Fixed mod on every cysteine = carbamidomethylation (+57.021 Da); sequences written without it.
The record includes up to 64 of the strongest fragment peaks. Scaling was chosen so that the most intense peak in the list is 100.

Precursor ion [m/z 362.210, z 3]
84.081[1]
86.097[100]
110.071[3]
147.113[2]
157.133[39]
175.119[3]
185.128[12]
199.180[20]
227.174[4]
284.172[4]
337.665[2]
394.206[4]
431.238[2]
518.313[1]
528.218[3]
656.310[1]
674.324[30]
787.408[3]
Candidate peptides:
  LLAIGGEFHK 99%
Chemical formula: C51H81N13O13; Calculated monoisotopic mass: 1083.6077 Da; Intensity explained: 97%; From protein: Uncharacterized protein (PP_3703, Q88GL8); Protein positions: 17-26; Precursor neutral mass: 1083.608 Da
Peak annotations:
y1+ 147.113
y2+ 284.172
y3+ 431.238
y6+ 674.324
y6++ 337.665
y7+ 787.408
y7++ 394.206
b2+ 227.174
y6-H2O+ 656.310
a2+ 199.180
int LA-CO 157.133
int LA 185.128
immonium K-NH3 84.081
immonium L/I 86.097
immonium H 110.071

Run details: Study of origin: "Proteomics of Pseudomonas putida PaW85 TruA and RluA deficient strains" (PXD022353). This sample is of Pseudomonas putida KT2440 origin. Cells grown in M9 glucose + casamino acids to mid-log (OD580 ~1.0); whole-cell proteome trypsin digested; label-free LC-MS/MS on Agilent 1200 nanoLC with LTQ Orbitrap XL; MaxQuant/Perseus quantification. Recorded for this sample: strain: PaW85 (KT2440 isogenic); material: whole cells; genotype: truA deletion; medium: M9 glucose + casamino acids; time: mid-log phase. Protease: trypsin. Run on LTQ Orbitrap XL.